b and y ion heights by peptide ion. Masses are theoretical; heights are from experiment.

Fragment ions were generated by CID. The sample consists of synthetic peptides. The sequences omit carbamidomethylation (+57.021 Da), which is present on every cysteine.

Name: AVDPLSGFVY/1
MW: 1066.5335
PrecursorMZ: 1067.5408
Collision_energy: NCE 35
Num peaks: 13
383.193 1 b4
428.218 1 y3
485.239 1 y4
496.277 2 b5
572.271 2 y5
583.309 5 b6
640.330 5 b7
685.356 1 y6
782.408 22 y7
787.398 58 b8
886.467 100 b9
897.435 7 y8
996.504 1 y9

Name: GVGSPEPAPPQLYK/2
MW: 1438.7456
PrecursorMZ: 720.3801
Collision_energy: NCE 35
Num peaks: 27
214.119 1 b3
301.151 11 b4
310.176 5 y2
398.203 1 b5
423.260 3 y3
457.261 15 y8^2+
527.246 18 b6
551.319 1 y4
570.308 99 y10^2+
613.824 12 y11^2+
624.299 1 b7
642.335 18 y12^2+
648.372 3 y5
691.869 4 y13^2+
695.336 27 b8
745.424 55 y6
792.389 3 b9
816.461 4 y7
889.441 1 b10
913.514 100 y8
1017.500 5 b11
1042.557 6 y9
1130.584 8 b12
1139.609 76 y10
1226.642 1 y11
1283.663 2 y12
1293.647 12 b13

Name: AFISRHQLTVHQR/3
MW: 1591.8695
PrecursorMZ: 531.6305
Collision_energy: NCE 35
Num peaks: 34
152.092 1 y2^2+
175.119 9 y1
219.113 13 b2
220.622 3 y3^2+
270.156 4 y4^2+
288.169 5 b5^2+
303.178 8 y2
320.680 2 y5^2+
332.197 4 b3
356.698 2 b6^2+
377.222 4 y6^2+
419.229 6 b4
420.727 35 b7^2+
440.236 16 y3
441.251 11 y7^2+
477.269 33 b8^2+
509.781 72 y8^2+
539.305 11 y4
575.330 7 b5
577.327 5 b10^2+
587.831 7 y9^2+
631.347 64 y10^2+
640.353 31 y5
645.857 5 b11^2+
687.889 100 y11^2+
712.389 14 b6
753.437 14 y6
761.423 7 y12^2+
840.448 2 b7
881.495 2 y7
953.532 1 b8
1018.554 1 y8
1054.579 1 b9
1153.648 2 b10

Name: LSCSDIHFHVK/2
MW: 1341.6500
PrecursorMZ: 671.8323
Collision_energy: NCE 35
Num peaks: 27
201.123 2 b2
246.181 9 y2
334.187 1 y5^2+
361.154 3 b3
383.240 28 y3
390.729 1 y6^2+
407.182 1 b7^2+
448.186 4 b4
448.243 4 y7^2+
491.759 3 y8^2+
530.309 50 y4
549.245 24 b9^2+
563.213 39 b5
571.774 100 y9^2+
598.779 30 b10^2+
615.290 87 y10^2+
667.367 1 y5
676.297 2 b6
780.452 41 y6
813.356 38 b7
895.478 24 y7
960.424 28 b8
982.510 47 y8
1097.483 28 b9
1142.541 16 y9
1196.552 29 b10
1229.573 3 y10

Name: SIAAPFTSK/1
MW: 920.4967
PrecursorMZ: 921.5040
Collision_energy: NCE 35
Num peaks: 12
272.160 1 b3
335.193 7 y3
343.198 1 b4
440.250 1 b5
482.261 3 y4
579.314 100 y5
587.319 2 b6
650.351 26 y6
688.366 2 b7
721.388 26 y7
775.398 2 b8
834.472 1 y8

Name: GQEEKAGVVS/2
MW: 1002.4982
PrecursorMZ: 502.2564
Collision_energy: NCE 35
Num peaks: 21
186.087 15 b2
205.118 21 y2
304.187 1 y3
315.130 7 b3
322.156 1 b6^2+
350.667 1 b7^2+
361.208 1 y4
400.201 14 b8^2+
409.716 2 y8^2+
432.245 7 y5
444.173 7 b4
449.735 100 b9^2+
473.746 1 y9^2+
560.340 7 y6
572.267 9 b5
643.305 5 b6
689.383 18 y7
700.326 3 b7
799.394 83 b8
818.425 53 y8
898.463 8 b9

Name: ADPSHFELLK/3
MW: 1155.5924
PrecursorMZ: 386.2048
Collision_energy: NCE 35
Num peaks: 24
147.113 1 y1
187.071 12 b2
187.144 12 y3^2+
254.611 1 b5^2+
260.197 1 y2
284.124 1 b3
328.145 1 b6^2+
371.156 1 b4
373.281 1 y3
392.667 1 b7^2+
393.729 1 y6^2+
437.245 1 y7^2+
449.209 1 b8^2+
485.771 100 y8^2+
502.324 1 y4
505.751 1 b9^2+
508.215 1 b5
543.285 2 y9^2+
649.392 1 y5
655.283 1 b6
784.326 1 b7
786.451 1 y6
873.483 1 y7
897.410 1 b8

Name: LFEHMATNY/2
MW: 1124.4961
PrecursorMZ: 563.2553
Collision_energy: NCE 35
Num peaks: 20
182.081 32 y1
261.160 14 b2
296.124 40 y2
365.173 1 b6^2+
390.202 3 b3
397.172 43 y3
415.697 3 b7^2+
433.179 2 y7^2+
468.209 13 y4
472.718 74 b8^2+
506.713 1 y8^2+
527.261 13 b4
599.249 8 y5
658.302 20 b5
729.339 90 b6
736.308 7 y6
830.387 87 b7
865.351 34 y7
944.429 100 b8
1012.419 4 y8

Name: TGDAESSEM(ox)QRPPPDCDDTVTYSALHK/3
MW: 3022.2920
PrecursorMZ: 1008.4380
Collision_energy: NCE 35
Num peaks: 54
284.172 1 y2
345.140 1 b4
397.256 1 y3
410.222 1 y7^2+
468.293 3 y4
474.183 3 b5
510.280 1 y9^2+
555.325 2 y5
561.215 3 b6
604.746 3 b11^2+
625.307 2 y11^2+
648.247 1 b7
653.272 3 b12^2+
705.322 6 y12^2+
718.388 5 y6
750.325 2 b14^2+
777.290 2 b8
807.839 3 b15^2+
811.362 5 y14^2+
819.436 10 y7
859.888 7 y15^2+
887.854 9 b16^2+
908.415 100 y16^2+
918.504 7 y8
945.367 6 b17^2+
986.465 27 y17^2+
1019.552 4 y9
1050.494 5 y18^2+
1052.384 2 b10
1053.405 3 b19^2+
1124.012 14 y19^2+
1134.579 4 y10
1153.463 3 b21^2+
1208.485 48 b11
1232.049 10 y21^2+
1234.995 2 b22^2+
1249.606 5 y11
1275.565 31 y22^2+
1278.510 2 b23^2+
1305.538 2 b12
1314.029 1 b24^2+
1340.087 6 y23^2+
1370.571 5 b25^2+
1375.605 2 y24^2+
1402.590 1 b13
1409.637 8 y12
1439.101 4 b26^2+
1499.643 1 b14
1524.663 1 y13
1614.670 3 b15
1621.716 3 y14
1718.769 1 y15
1815.822 1 y16
1971.923 1 y17

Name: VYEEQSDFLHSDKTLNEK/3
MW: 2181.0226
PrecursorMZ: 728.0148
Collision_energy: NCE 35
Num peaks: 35
252.145 1 y4^2+
263.139 20 b2
276.155 3 y2
366.716 3 y6^2+
390.198 3 y3
392.182 9 b3
424.230 2 y7^2+
503.282 5 y4
521.224 8 b4
536.275 11 y9^2+
592.817 7 y10^2+
604.330 10 y5
649.283 7 b5
666.351 22 y11^2+
668.296 9 b11^2+
732.425 4 y6
736.315 2 b6
767.381 54 y13^2+
789.857 4 b13^2+
831.410 52 y14^2+
840.381 3 b14^2+
847.452 3 y7
895.931 100 y15^2+
896.923 34 b15^2+
934.484 7 y8
953.945 7 b16^2+
998.410 5 b8
1071.543 3 y9
1111.494 2 b9
1184.627 1 y10
1248.553 2 b10
1331.695 2 y11
1335.585 1 b11
1450.612 1 b12
1533.754 1 y13

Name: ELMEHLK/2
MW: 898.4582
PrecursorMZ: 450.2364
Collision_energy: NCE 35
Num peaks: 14
147.113 7 y1
243.134 21 b2
260.197 15 y2
329.173 15 y5^2+
374.174 5 b3
377.184 1 b6^2+
385.715 16 y6^2+
397.256 19 y3
503.217 1 b4
526.298 30 y4
640.276 5 b5
657.339 100 y5
753.360 14 b6
770.423 3 y6